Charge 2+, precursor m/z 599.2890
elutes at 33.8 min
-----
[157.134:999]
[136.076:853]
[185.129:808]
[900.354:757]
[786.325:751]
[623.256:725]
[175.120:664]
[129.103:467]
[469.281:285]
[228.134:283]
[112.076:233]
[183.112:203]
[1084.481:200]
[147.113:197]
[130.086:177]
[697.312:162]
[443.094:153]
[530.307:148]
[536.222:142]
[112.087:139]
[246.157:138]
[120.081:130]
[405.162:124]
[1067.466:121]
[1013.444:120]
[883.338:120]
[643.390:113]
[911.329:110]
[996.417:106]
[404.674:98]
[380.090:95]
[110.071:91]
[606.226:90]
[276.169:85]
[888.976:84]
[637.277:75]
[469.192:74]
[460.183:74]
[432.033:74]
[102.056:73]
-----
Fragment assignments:
y1 +R	175.12
y4 +NSC[Carbamidomethyl]	536.22
y5 +S	623.26
y6 +Y	786.33
y7 +N	900.35
y8 +L	1013.44
y9 +A	1084.48
b2 +LA	185.13
y3-NH3	405.16
y5-NH3	606.23
y7-NH3	883.34
y8-NH3	996.42
y9-NH3	1067.47
a2	157.13
int(LN)	228.13
Imm-R-NH3	112.09
Imm-Y	136.08
Best candidate: LALNYSNSC[Carbamidomethyl]R
Posterior probability: 0.99
Molecular formula: C49H80N16O17S
Theoretical neutral mass: 1196.5608 Da
Precursor mass error: +2.2 ppm
Bonds covered: 7 of 9
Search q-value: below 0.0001
Measured neutral mass: 1196.563 Da
Order not shown by the fragments: N7-C9

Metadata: Recorded for this sample: material: cell pellet. The peptides come from proteins digested with trypsin. Acquired on Q Exactive.